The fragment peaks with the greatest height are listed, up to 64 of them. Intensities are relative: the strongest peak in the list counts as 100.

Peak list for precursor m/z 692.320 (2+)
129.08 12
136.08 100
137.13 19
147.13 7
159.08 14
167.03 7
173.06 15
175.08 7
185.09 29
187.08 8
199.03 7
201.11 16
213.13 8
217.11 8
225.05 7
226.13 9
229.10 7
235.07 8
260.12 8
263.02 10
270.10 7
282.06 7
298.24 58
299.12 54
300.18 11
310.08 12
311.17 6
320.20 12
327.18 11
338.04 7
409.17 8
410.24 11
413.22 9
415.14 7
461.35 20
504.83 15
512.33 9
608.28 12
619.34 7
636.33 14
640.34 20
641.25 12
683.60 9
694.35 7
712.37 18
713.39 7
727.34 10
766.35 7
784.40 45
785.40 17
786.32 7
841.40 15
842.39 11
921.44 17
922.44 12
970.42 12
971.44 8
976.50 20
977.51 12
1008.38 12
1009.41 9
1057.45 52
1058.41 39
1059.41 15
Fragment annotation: 185.09 (y1), 298.24 (y2), 413.22 (y3), 512.33 (y4), 712.37 (y6), 841.40 (y7), 970.42 (y8), 1057.45 (y9), 327.18 (b2), 167.03 (y1-H2O), 694.35 (y6-H2O), 713.39 (y6 iso1), 1058.41 (y9 iso1)
Peptide call: YYSEEAEVDLR(+10.01) (prob. 0.99)
Modifications: a heavy SILAC label on R11; Molecular formula: C54[13C]6H88N10[15N]4O23; Intensity explained: 27%; Bonds covered: 8 of 10; Protein match: THO complex subunit 5 (THOC5, Q13769); Position in protein: 36-46; Order not fixed by the main ion series: A6-E7

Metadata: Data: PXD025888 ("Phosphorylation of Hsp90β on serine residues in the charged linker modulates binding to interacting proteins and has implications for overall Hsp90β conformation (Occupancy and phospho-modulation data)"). The sample analysed here came from Homo sapiens. The experiment used Orbitrap Fusion as its mass spectrometer. Fragments were measured at unit resolution, so match them within 0.5 m/z.